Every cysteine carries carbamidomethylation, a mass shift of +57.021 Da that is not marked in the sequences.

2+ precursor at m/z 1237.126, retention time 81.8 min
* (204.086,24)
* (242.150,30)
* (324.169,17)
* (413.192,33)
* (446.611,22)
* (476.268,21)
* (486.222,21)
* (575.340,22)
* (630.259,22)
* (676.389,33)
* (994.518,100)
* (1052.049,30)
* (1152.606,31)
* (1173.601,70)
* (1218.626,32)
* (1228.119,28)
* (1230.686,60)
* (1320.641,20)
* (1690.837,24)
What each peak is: 476.268 [y4]; 575.340 [y5]; 676.389 [y6]; 1230.686 [y12]; 1690.837 [y16]; 994.518 [y19^2]; 1052.049 [y20^2]; 242.150 [b2]; 486.222 [b4]; 1228.119 [precursor-H2O^2]; 630.259 [int. PSLCGD]
Rank 1: IQEDPSLCGDKPSISAVTVELSK - highly likely
Mods: only the fixed ones | Elemental formula: C105H177N27O39S | Monoisotopic mass: 2472.2418 Da | Bond coverage: 8 of 22 | From protein: COMM domain-containing protein 9 (COMMD9, Q9P000) | Residues the ladder does not order: I1-Q2, P5-L7, C8-K11, P12-V17, E20-K23

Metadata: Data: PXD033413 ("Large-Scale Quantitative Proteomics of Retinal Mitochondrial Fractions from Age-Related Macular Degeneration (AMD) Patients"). Species sampled: Homo sapiens. The sample: material: retinal pigment epithelium, organelle-enriched fraction; clinical group: early AMD (Minnesota Grading System stage 2). Enzymatic digestion was performed using trypsin. The instrument in this experiment was Orbitrap Fusion Lumos.